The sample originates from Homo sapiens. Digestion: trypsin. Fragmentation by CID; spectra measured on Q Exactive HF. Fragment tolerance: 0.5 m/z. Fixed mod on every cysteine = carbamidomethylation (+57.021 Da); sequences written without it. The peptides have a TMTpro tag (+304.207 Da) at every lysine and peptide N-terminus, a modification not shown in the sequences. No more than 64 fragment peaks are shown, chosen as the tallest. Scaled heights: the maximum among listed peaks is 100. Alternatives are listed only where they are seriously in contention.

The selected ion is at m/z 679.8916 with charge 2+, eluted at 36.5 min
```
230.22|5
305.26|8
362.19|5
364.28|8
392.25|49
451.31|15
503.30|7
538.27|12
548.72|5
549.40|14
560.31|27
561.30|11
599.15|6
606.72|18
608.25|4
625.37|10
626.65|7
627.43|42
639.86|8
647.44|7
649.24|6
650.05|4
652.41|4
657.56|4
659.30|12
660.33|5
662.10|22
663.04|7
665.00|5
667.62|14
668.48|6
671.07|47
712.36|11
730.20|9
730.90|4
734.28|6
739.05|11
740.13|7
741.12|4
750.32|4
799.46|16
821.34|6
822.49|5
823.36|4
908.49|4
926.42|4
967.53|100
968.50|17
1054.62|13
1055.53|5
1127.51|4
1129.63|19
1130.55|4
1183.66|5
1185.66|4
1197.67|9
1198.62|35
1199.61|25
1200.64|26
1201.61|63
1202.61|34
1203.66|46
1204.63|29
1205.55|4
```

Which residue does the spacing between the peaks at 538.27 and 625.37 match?
The observed gap, 87.10, agrees with the residue mass of serine (S), 87.03.

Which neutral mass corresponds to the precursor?
Subtract 1.00728 from the m/z and multiply the result by 2: 1357.769 Da.

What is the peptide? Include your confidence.
SPASSSSK
Confidence: 99%

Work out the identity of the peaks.
a1 at 364.28, b1 at 392.25, y1 at 451.31, y2 at 538.27, b3 at 560.31, b3 M+1 at 561.30, y3-NH3 at 608.25, y3 at 625.37, b4 at 647.44, precursor-H2O++ at 671.07, y4 at 712.36, b5 at 734.28, y5 at 799.46, b6 at 821.34, b7 at 908.49, y7 at 967.53, y7 M+1 at 968.50

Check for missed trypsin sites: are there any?
No site was missed.

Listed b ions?
b1, b3, b4, b5, b6 and b7.